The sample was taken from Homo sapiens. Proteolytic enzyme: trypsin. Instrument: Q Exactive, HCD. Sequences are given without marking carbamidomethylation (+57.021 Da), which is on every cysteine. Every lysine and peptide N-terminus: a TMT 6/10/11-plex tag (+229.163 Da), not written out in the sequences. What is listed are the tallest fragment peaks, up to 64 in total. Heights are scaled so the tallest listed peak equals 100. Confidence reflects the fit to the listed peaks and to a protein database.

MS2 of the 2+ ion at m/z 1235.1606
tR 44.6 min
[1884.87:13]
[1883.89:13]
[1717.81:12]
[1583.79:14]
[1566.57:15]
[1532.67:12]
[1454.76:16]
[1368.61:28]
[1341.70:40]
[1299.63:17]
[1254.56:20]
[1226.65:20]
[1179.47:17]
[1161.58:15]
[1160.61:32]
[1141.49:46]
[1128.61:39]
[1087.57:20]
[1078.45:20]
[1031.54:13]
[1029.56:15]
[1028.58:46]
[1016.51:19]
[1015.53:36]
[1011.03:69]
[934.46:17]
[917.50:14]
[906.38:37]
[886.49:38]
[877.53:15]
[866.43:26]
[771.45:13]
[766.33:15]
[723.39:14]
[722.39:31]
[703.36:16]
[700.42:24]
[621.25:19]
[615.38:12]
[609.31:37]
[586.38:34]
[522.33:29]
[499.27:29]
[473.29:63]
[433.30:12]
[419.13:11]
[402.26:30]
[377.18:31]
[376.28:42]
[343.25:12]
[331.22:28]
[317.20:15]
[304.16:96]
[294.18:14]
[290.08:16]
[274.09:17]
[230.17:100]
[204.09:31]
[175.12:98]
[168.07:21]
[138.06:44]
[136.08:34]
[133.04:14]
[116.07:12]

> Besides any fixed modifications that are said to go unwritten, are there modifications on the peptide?
The answer is no.

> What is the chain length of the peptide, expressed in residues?
A total of 22 residues.

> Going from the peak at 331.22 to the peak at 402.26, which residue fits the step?
The gap equals 71.04 and corresponds to alanine (A), which has a residue mass of 71.04.

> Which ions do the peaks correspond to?
175.12: y1
230.17: cleaved tag
331.22: b1
402.26: b2
473.29: b3
586.38: b4
615.38: y5
700.42: b5
771.45: b6
886.49: b7
1015.53: b8
1028.58: y10
1128.61: b9
1226.65: precursor-NH3++
1341.70: y13

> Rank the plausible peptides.
- TAAINADELPTDVAGGEVLLDR | confident

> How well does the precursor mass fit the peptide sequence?
The theoretical m/z is 1235.1553, which gives an error of +4.3 ppm.